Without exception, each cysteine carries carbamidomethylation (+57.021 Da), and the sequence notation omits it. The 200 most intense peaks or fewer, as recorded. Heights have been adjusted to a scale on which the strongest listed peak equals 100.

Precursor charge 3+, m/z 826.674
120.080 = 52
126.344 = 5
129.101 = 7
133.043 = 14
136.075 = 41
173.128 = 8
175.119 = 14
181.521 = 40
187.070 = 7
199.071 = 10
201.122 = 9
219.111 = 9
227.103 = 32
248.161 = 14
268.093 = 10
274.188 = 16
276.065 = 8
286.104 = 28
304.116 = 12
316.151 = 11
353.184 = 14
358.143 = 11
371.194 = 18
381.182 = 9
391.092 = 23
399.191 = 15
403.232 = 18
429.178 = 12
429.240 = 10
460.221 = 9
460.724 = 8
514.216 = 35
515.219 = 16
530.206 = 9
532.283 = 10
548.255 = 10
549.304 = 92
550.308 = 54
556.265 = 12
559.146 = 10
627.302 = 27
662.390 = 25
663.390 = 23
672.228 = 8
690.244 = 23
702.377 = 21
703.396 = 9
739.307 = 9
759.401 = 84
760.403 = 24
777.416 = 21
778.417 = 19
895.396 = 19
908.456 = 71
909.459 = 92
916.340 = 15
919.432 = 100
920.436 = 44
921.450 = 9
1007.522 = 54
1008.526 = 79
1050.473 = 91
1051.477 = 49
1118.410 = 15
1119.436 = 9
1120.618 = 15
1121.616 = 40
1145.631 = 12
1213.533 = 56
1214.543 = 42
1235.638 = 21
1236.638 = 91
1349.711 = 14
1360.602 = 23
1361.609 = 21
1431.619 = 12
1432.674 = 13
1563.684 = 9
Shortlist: {"GECDDLPEMAFYMCGGLEEVR": "very strong"}
PTMs: only the fixed ones
Elemental formula: C103H156N26O37S4
Theoretical neutral mass: 2477.0008 Da
Share of listed intensity explained: 44%
Cleavages seen: 14 of 20
Species: Toxoplasma gondii
Measured neutral mass: 2477.000 Da
Residues the ladder does not order: G1-E2, C3-L6, P7-E8, G16-L17
Annotation:
120.080 F immonium
133.043 C(cam) immonium
136.075 Y immonium
175.119 y1
187.070 b2
274.188 y2
358.143 int(PEM)
371.194 y7-H2O++
391.092 int(CDD)
403.232 y3
429.178 int(PEMA)
460.221 y8++
460.724 y8++ isotope
532.283 y4
559.146 b5-H2O
672.228 b6-H2O
690.244 b6
702.377 y6
759.401 y7
760.403 y7 isotope
916.340 b8
919.432 y8
920.436 y8 isotope
1050.473 y9
1051.477 y9 isotope
1118.410 b10
1213.533 y10
1214.543 y10 isotope
1360.602 y11
1361.609 y11 isotope
1431.619 y12
Probably co-isolated: ESSIDLVMDLPGFTK [z=2] - y2 248.161, b3 304.116, y5 549.304, y6 662.390, y7 777.416, y8 908.456, y9 1007.522, y11 1235.638

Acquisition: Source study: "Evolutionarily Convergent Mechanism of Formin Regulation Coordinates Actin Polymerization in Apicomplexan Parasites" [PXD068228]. The origin of the sample is Toxoplasma gondii ME49. Sample details: strain: ME49; extract: in-gel tryptic digest. Digestion enzyme: trypsin. The data come from Orbitrap Eclipse.